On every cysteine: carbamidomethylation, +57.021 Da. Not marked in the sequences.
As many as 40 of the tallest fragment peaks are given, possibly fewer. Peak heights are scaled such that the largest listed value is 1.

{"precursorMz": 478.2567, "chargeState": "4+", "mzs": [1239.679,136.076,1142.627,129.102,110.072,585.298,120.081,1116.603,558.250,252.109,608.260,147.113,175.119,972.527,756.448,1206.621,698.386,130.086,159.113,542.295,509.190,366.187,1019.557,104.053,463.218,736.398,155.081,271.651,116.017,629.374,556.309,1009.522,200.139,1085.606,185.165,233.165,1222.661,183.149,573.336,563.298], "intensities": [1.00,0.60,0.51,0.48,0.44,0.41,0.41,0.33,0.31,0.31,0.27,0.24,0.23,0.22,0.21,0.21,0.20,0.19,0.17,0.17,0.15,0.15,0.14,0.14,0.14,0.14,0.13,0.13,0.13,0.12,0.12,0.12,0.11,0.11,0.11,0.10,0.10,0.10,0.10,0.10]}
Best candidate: KGEQDIPGLTDNTIPRR
Confidence: 90%
Other candidates: nothing close
Modified residues: none | Theoretical neutral mass: 1909.0017 Da | Share of listed intensity explained: 29% | Bond coverage: 7 of 16 | Protein's organism: Nematostella vectensis
Fragment annotation: 175.119 (y1), 558.250 (b5), 756.448 (y6), 972.527 (y8), 1085.606 (y9), 1142.627 (y10), 1222.661 (y11-NH3), 1239.679 (y11)

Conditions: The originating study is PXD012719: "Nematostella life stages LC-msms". The biological source of the sample is Nematostella vectensis. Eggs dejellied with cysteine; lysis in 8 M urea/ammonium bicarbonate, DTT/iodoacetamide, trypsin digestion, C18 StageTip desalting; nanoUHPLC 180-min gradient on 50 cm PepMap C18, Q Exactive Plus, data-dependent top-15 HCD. Digestion: trypsin. Fragments with a clear isotope pattern were recalculated as singly charged ions.